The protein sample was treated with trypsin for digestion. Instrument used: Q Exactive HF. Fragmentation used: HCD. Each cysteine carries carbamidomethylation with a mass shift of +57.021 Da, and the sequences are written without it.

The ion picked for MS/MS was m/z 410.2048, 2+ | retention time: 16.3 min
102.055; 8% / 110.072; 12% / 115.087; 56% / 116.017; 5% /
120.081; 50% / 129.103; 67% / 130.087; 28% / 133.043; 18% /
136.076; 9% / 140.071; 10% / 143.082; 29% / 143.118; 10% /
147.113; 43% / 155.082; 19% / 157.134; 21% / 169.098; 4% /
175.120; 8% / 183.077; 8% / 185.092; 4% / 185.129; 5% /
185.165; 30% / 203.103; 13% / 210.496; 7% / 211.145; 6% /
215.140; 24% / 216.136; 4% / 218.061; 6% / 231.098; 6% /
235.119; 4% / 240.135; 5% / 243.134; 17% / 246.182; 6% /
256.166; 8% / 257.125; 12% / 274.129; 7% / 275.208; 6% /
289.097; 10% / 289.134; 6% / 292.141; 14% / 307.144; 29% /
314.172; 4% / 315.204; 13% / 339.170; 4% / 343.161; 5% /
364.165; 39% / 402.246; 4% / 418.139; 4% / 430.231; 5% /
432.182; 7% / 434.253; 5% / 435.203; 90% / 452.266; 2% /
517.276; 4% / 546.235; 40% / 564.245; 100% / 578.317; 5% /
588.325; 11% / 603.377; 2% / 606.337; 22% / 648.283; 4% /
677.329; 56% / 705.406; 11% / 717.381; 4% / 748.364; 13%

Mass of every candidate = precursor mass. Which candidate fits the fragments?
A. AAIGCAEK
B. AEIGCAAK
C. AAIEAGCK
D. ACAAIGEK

Answer: C
Ion matches (b and y): 7 for A, 3 for B, 10 for C and 3 for D.

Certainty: very strong, 99%
Marked peaks:
- 102.055: imm. E
- 115.087: a2
- 129.103: y1-H2O
- 130.087: y1-NH3
- 133.043: imm. C(cam)
- 143.082: b2
- 147.113: y1
- 157.134: internal AI-CO
- 185.129: internal AI
- 215.140: internal IE-CO
- 218.061: internal GC
- 243.134: internal IE
- 256.166: b3
- 289.097: internal AGC
- 289.134: y2-H2O
- 307.144: y2
- 314.172: internal AIE
- 339.170: y6++
- 364.165: y3
- 418.139: internal EAGC
- 435.203: y4
- 546.235: y5-H2O
- 564.245: y5
- 677.329: y6
- 748.364: y7